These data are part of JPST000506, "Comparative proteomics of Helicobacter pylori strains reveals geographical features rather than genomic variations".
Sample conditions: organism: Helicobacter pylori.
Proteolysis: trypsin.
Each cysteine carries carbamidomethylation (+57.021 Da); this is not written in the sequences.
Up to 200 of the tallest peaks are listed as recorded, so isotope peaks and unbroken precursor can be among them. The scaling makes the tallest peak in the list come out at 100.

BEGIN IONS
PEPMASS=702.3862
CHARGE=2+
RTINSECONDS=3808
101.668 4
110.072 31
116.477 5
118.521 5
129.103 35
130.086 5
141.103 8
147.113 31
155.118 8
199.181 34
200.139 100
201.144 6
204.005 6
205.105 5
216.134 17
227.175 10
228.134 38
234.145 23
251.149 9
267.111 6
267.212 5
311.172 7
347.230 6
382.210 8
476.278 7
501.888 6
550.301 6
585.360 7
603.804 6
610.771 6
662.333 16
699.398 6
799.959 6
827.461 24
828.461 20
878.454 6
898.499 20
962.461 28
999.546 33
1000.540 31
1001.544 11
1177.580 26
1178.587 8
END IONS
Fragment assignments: y1 (147.113); y2 (234.145); y3 (347.230); y4 (476.278); y8 (962.461); y10 (1177.580); b2 (227.175); y1-H2O (129.103); y1-NH3 (130.086); y2-H2O (216.134); a2 (199.181); y10 isotope (1178.587)
Shortlist:
* LLSKDEEIELSK (confidence 0.99)
PTMs: none | Elemental formula: C61H106N14O23 | Theoretical neutral mass: 1402.7555 Da | Cleavages seen: 6 of 11 | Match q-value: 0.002 | Protein: RNA polymerase sigma factor RpoD (rpoD, P55993) | Position in protein: 172-183 | Protein's organism: Helicobacter pylori | Precursor neutral mass: 1402.758 Da | Residues the ladder does not order: S3-K4, D5-I8